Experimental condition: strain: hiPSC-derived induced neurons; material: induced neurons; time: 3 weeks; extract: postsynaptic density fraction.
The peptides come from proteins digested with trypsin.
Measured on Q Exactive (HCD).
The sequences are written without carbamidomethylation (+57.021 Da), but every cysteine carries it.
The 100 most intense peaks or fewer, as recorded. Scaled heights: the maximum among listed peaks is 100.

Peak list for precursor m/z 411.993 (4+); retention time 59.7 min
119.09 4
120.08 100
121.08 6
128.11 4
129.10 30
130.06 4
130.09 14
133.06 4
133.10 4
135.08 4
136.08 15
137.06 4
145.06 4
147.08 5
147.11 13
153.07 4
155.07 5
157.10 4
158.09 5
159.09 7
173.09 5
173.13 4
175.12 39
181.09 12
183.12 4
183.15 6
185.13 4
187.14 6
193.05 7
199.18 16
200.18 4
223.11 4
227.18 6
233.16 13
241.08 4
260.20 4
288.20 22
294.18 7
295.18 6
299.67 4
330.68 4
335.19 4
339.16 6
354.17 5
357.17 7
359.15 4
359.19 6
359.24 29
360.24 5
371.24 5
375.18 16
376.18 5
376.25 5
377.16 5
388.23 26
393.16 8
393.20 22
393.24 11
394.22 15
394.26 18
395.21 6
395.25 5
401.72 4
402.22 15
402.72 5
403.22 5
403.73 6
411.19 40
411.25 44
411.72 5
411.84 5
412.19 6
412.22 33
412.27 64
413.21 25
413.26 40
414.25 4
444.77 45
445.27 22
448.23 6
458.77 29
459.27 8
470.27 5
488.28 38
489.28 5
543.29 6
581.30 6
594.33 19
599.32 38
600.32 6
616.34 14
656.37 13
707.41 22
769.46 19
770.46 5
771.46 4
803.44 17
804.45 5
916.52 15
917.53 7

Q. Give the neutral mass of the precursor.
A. Subtract 1.00728 from the m/z and multiply the result by 4: 1643.943 Da.

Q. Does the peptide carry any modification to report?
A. No, nothing to report.

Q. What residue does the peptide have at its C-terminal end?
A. Arginine [R].

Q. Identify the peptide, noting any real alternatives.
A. KREELFLLQEALR (confidence 99%)

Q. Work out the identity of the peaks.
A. 175.12 y_1, 288.20 y_2, 359.24 y_3, 488.28 y_4, 616.34 y_5, 414.25 b_3, 543.29 b_4, 656.37 b_5, 803.44 b_6, 402.22 b_6^2, 916.52 b_7, 458.77 b_7^2, 158.09 y_1-17, 470.27 y_4-18, 599.32 y_5-17, 299.67 y_5-18^2, 185.13 internal AL, 199.18 internal LL-28, 227.18 internal LL, 120.08 imm F, 121.08 imm F 13C, 200.18 internal LL-28 13C, 360.24 y_3 13C, 402.72 b_6^2 13C, 459.27 b_7^2 13C, 600.32 y_5-17 13C, 804.45 b_6 13C, 917.53 b_7 13C

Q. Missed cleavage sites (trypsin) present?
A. The chain stayed uncut after K1 and R2, which makes 2.

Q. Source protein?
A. Kinesin-like protein KIF21B (KIF21B, O75037, Homo sapiens), residues 946 to 958; it is shared, with other genes numbering 1.

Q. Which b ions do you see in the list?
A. b3, b4, b5, b6 and b7.